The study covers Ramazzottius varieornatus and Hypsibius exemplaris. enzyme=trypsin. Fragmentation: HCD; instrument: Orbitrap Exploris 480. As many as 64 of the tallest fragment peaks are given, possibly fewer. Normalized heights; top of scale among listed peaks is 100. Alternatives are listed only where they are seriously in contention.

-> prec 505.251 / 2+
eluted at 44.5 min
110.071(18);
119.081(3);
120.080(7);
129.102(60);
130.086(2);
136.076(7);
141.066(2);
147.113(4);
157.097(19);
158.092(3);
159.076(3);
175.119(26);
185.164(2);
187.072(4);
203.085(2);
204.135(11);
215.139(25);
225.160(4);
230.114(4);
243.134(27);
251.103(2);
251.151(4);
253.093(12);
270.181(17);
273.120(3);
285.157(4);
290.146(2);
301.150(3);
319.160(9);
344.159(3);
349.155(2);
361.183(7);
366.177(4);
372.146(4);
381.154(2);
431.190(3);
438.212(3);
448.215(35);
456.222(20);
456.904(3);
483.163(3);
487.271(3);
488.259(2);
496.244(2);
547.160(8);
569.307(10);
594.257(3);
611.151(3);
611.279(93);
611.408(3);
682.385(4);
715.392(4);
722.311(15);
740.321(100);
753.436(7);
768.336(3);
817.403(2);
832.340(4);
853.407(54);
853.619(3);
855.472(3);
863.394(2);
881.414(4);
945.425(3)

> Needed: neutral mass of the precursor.
From (m/z − 1.00728) × 2 we get 1008.487 Da.

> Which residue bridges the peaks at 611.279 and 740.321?
Between the peaks lies a gap of 129.042, matching glutamate (E), for which the residue mass is 129.043.

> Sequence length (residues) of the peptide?
It has 9 residues.

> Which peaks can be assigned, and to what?
175.119 is y1, 290.146 is y2, 361.183 is y3, 448.215 is y4, 611.279 is y5, 740.321 is y6, 853.407 is y7, 157.097 is b2, 270.181 is b3, 158.092 is y1-NH3, 273.120 is y2-NH3, 344.159 is y3-NH3, 431.190 is y4-NH3, 594.257 is y5-NH3, 722.311 is y6-H2O, 129.102 is a2, 496.244 is p-H2O++, 141.066 is int. SA-H2O, 159.076 is int. SA, 187.072 is int. AD, 215.139 is int. IE-CO, 243.134 is int. IE, 251.103 is int. YS, 136.076 is Imm-Y

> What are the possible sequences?
GVIEYSADR
ID confidence: high, 99%

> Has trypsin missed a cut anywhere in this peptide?
The peptide contains none.